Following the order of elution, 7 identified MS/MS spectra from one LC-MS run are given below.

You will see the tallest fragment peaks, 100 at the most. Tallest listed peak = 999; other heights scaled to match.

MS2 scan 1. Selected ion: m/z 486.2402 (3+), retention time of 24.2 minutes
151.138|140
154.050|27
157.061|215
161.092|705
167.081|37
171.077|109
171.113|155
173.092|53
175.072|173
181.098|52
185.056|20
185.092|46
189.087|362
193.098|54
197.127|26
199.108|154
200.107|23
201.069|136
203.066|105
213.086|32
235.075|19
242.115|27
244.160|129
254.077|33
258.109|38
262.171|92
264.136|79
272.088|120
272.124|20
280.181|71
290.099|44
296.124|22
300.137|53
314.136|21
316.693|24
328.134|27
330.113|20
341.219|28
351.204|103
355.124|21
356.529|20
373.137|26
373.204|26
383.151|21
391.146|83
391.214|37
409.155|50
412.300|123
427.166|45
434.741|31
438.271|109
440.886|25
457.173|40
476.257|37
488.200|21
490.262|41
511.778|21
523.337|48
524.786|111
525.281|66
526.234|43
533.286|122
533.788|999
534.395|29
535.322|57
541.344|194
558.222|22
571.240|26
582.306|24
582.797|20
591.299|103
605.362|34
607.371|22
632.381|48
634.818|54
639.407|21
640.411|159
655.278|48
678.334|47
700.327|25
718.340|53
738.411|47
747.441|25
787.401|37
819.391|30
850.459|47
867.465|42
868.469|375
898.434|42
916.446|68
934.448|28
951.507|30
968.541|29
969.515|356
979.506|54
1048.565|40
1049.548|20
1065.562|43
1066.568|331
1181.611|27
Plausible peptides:
#1 TSSDPTC[+125.0477]VEK[+4.0251]EK[+4.0251] (probable, 90%)
Fragment assignments:
y1: 151.138
SS-H2O internal: 157.061
a2: 161.092
b2-H2O: 171.077
PT-CO internal: 171.113
SS internal: 175.072
PT-H2O internal: 181.098
SD-H2O internal: 185.056
DP-CO internal: 185.092
b2: 189.087
PT internal: 199.108
SD internal: 203.066
DP internal: 213.086
b3-H2O: 258.109
y2-H2O: 262.171
SSD-H2O internal: 272.088
y2: 280.181
SSD internal: 290.099
DPT-H2O internal: 296.124
C[+125.0477]V-CO internal: 300.137
DPT internal: 314.136
C[+125.0477]V internal: 328.134
TC[+125.0477] internal: 330.113
b4-H2O: 373.137
EK[+4.0251]E-H2O internal: 373.204
b4: 391.146
EK[+4.0251]E internal: 391.214
PTC[+125.0477]-H2O internal: 409.155
y3: 412.300
PTC[+125.0477] internal: 427.166
y6^2: 434.741
C[+125.0477]VE internal: 457.173
y7-H2O^2: 476.257
b5: 488.200
y4-H2O: 523.337
y8-H2O^2: 524.786
y8-NH3^2: 525.281
PTC[+125.0477]V internal: 526.234
y8^2: 533.788
y4: 541.344
TC[+125.0477]VE internal: 558.222
b6-H2O: 571.240
y9^2: 591.299
y10^2: 634.818
y5: 640.411
PTC[+125.0477]VE internal: 655.278
y11^2: 678.334
PTC[+125.0477]VEK[+4.0251] internal: 787.401
y6-H2O: 850.459
y6: 868.469
y7-H2O: 951.507
y7: 969.515
y8-H2O: 1048.565
y8-NH3: 1049.548
y8: 1066.568

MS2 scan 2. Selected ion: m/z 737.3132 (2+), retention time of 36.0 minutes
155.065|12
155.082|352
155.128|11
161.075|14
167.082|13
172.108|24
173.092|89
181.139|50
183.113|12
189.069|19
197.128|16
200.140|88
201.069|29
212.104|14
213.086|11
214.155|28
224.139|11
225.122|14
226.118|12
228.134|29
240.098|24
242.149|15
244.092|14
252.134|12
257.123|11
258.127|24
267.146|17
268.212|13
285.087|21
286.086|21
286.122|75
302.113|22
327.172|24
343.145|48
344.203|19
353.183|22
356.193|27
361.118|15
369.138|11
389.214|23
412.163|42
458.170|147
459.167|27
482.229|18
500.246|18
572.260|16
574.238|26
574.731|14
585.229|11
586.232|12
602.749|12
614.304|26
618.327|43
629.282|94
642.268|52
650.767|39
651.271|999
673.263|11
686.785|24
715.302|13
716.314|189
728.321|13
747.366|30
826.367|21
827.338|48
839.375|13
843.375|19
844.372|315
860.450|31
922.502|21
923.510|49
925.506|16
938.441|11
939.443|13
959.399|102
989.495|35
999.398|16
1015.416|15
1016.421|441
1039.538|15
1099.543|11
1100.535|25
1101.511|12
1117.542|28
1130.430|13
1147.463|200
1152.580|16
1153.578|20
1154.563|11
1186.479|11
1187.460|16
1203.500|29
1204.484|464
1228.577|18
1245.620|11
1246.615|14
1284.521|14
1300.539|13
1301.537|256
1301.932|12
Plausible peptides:
#1 TAPGMGDQSGC[+125.0477]YR[+6.0201] (probable, 90%)
Fragment assignments:
b2-H2O: 155.082
GM-CO internal: 161.075
b2: 173.092
y1: 181.139
GM internal: 189.069
APG internal: 226.118
a3: 242.149
DQ internal: 244.092
b3-H2O: 252.134
GC[+125.0477] internal: 286.086
PGM internal: 286.122
PGMG internal: 343.145
y2: 344.203
GMGD internal: 361.118
PGMGD internal: 458.170
y3: 572.260
y9^2: 574.238
PGMGDQ internal: 586.232
y10^2: 602.749
y4: 629.282
y11-H2O^2: 642.268
y11^2: 651.271
y12^2: 686.785
y5: 716.314
y6-H2O: 826.367
b9-H2O: 827.338
y6: 844.372
y7: 959.399
y8-NH3: 999.398
y8: 1016.421
b11: 1130.430
y9: 1147.463
y10-H2O: 1186.479
y10-NH3: 1187.460
y10: 1204.484
y11: 1301.537

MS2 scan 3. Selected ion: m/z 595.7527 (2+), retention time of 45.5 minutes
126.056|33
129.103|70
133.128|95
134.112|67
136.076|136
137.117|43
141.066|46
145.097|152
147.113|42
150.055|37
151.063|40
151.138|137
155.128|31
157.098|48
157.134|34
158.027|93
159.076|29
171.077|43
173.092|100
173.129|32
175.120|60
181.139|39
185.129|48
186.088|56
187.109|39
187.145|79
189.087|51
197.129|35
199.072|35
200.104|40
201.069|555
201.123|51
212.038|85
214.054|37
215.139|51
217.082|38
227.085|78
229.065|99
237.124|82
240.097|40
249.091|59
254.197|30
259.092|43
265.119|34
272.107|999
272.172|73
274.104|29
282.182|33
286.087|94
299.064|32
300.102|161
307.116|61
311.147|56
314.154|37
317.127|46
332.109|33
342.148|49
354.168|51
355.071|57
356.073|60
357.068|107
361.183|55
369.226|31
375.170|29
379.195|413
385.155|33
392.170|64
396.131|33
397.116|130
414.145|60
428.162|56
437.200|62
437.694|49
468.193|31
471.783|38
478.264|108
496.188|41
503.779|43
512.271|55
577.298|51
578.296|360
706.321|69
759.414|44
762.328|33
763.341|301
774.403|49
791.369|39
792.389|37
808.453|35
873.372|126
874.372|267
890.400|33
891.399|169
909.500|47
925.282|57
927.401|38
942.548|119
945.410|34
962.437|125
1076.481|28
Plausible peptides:
#1 C[+125.0477]AQGC[+125.0477]VC[+125.0477]K[+4.0251] (probable, 90%)
Fragment assignments:
y1-H2O: 133.128
y1-NH3: 134.112
y1: 151.138
QG internal: 186.088
AQ internal: 200.104
a1: 201.069
a2: 272.107
GC[+125.0477] internal: 286.087
b2: 300.102
y2-H2O: 361.183
y2: 379.195
GC[+125.0477]V internal: 385.155
QGC[+125.0477] internal: 414.145
b3: 428.162
y6-NH3^2: 437.694
y3: 478.264
y4: 706.321
y5: 763.341
y6-NH3: 874.372
y6: 891.399
y7-NH3: 945.410
y7: 962.437

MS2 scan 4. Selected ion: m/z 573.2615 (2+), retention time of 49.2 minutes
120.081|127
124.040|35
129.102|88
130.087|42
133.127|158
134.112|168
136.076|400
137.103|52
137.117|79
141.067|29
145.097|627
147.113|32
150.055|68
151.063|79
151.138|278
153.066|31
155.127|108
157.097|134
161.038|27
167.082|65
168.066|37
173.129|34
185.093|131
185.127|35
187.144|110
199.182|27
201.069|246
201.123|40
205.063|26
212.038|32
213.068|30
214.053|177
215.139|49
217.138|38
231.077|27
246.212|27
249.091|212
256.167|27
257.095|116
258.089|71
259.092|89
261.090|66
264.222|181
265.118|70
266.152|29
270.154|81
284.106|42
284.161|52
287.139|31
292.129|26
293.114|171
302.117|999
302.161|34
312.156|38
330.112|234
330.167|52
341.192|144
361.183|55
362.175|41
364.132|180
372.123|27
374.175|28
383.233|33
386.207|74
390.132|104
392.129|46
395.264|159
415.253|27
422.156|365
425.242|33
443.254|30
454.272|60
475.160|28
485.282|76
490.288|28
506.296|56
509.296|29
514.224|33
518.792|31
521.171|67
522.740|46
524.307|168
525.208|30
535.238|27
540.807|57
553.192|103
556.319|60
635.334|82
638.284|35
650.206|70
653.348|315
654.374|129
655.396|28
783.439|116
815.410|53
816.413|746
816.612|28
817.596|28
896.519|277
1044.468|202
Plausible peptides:
#1 TC[+125.0477]YEEMLK[+4.0251] (probable, 90%)
Fragment assignments:
y1-H2O: 133.127
y1-NH3: 134.112
Imm-Y: 136.076
y1: 151.138
y2-H2O: 246.212
y2: 264.222
a2: 302.117
b2: 330.112
EEM-H2O internal: 372.123
EML internal: 374.175
EEM internal: 390.132
y3: 395.264
YEE internal: 422.156
b3-H2O: 475.160
y4-H2O: 506.296
y7-NH3^2: 514.224
C[+125.0477]YE internal: 521.171
y7^2: 522.740
y4: 524.307
y5-H2O: 635.334
y5: 653.348
y6: 816.413
y7: 1044.468

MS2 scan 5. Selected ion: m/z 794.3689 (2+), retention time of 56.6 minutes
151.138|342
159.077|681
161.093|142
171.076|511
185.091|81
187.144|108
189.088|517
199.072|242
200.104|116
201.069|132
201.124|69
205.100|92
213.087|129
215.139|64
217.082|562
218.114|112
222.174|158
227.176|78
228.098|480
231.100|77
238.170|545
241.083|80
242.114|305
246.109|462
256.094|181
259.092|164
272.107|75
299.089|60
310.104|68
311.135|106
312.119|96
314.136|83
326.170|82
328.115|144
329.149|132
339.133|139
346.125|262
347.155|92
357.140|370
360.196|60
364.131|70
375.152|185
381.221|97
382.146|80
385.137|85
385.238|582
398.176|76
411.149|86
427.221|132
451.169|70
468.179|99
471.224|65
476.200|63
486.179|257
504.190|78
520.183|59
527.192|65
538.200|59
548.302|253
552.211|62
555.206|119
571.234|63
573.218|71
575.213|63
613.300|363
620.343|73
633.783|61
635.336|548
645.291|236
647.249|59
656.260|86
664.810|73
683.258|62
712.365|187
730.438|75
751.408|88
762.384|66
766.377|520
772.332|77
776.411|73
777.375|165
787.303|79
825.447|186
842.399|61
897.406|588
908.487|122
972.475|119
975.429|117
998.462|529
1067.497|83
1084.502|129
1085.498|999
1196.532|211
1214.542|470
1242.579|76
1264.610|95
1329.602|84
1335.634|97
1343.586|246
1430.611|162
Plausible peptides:
#1 STAC[+125.0477]QM[+15.9949]LVC[+125.0477]YAK[+4.0251] (probable, 90%)
Fragment assignments:
y1: 151.138
a2: 161.093
b2-H2O: 171.076
b2: 189.088
y2: 222.174
b3-H2O: 242.114
y3: 385.238
y4: 613.300
y9^2: 664.810
y5: 712.365
y6: 825.447
y7-CH4SO: 908.487
y7: 972.475
b8: 975.429
y9-CH4SO: 1264.610
y10-CH4SO: 1335.634

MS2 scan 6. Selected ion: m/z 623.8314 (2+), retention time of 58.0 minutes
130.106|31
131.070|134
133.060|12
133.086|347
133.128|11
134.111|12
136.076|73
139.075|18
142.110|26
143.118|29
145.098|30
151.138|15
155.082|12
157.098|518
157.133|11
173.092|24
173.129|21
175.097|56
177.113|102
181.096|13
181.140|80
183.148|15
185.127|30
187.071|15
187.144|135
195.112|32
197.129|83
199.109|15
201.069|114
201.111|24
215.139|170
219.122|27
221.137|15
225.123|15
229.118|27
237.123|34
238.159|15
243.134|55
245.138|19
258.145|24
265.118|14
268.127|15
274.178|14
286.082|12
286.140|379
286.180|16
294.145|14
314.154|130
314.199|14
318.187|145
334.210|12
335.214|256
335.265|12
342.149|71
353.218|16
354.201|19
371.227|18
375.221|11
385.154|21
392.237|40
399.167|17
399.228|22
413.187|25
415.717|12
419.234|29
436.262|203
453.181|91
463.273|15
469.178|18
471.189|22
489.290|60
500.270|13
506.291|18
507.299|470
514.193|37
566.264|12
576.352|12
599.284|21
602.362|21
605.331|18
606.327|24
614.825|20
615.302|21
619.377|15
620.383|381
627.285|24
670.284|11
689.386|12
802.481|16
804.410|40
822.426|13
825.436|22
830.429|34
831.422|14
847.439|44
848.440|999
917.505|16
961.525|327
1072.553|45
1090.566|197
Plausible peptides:
#1 GVEIC[+125.0477]IATPGR[+6.0201] (probable, 90%)
Fragment assignments:
AT-CO internal: 145.098
PG internal: 155.082
b2: 157.098
IA-CO internal: 157.133
AT internal: 173.092
TP-H2O internal: 181.096
y1: 181.140
IA internal: 185.127
TP internal: 199.109
EI-CO internal: 215.139
y2-NH3: 221.137
EI-H2O internal: 225.123
VE internal: 229.118
y2: 238.159
EI internal: 243.134
a3: 258.145
b3-H2O: 268.127
b3: 286.140
IC[+125.0477]-CO internal: 314.154
y3-NH3: 318.187
y3: 335.214
IC[+125.0477] internal: 342.149
a4: 371.227
b4: 399.228
C[+125.0477]IA internal: 413.187
y7-H2O^2: 415.717
y4-NH3: 419.234
y4: 436.262
EIC[+125.0477]-H2O internal: 453.181
EIC[+125.0477] internal: 471.189
y5-H2O: 489.290
y5: 507.299
a5: 599.284
p-H2O^2: 614.825
y6: 620.383
b5: 627.285
y7-H2O: 830.429
y7: 848.440
y8: 961.525
y9-H2O: 1072.553
y9: 1090.566

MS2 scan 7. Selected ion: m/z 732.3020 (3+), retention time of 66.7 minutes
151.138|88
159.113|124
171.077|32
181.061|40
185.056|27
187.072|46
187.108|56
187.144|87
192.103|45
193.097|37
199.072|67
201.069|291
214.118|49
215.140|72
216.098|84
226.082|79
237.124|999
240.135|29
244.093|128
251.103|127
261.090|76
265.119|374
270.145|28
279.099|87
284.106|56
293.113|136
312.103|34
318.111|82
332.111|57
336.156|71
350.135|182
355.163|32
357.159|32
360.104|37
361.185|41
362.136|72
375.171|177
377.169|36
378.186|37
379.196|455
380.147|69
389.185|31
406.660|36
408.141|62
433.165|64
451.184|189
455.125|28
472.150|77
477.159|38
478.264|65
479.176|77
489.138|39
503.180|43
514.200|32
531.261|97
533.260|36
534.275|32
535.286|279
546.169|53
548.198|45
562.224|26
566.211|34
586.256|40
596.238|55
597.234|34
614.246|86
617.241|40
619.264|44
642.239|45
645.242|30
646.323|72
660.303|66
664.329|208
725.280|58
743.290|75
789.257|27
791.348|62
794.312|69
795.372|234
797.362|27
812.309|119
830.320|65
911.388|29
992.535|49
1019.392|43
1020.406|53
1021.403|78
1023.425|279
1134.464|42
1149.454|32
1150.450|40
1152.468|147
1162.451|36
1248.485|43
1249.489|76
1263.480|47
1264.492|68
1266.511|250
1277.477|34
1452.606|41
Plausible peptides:
#1 TYADYESVNEC[+125.0477]MEGVC[+125.0477]K[+4.0251] (probable, 90%)
Fragment assignments:
y1: 151.138
SV-CO internal: 159.113
AD internal: 187.072
SV internal: 187.108
VN internal: 214.118
NE-CO internal: 216.098
NE-H2O internal: 226.082
a2: 237.124
NE internal: 244.093
DY-CO internal: 251.103
ME internal: 261.090
b2: 265.119
DY internal: 279.099
YE internal: 293.113
MEG internal: 318.111
C[+125.0477]M-CO internal: 332.111
b3: 336.156
YAD internal: 350.135
C[+125.0477]M internal: 360.104
y2-H2O: 361.185
YES-H2O internal: 362.136
y2: 379.196
YES internal: 380.147
y6-H2O^2: 389.185
DYE internal: 408.141
b4: 451.184
NEC[+125.0477] internal: 472.150
y3: 478.264
ADYE internal: 479.176
EGVC[+125.0477] internal: 514.200
y4: 535.286
C[+125.0477]MEG internal: 546.169
a5: 586.256
b5-H2O: 596.238
b5: 614.246
y5-H2O: 646.323
y5: 664.329
b6-H2O: 725.280
b6: 743.290
y6: 795.372
b7-H2O: 812.309
b7: 830.320
b8-H2O: 911.388
y7: 1023.425
y8-H2O: 1134.464
y8: 1152.468
y9-NH3: 1249.489
y9: 1266.511
y11: 1452.606

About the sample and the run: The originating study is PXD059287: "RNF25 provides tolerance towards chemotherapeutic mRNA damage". Sampled organism(s): Homo sapiens. Recorded for this sample: strain: HAP1; material: cells; dose: 5 µM; time: 4 hours; extract: diGly (ubiquitin remnant) peptide enrichment. Digestion enzyme: trypsin. Acquisition details: instrument Q Exactive Plus, fragmentation HCD.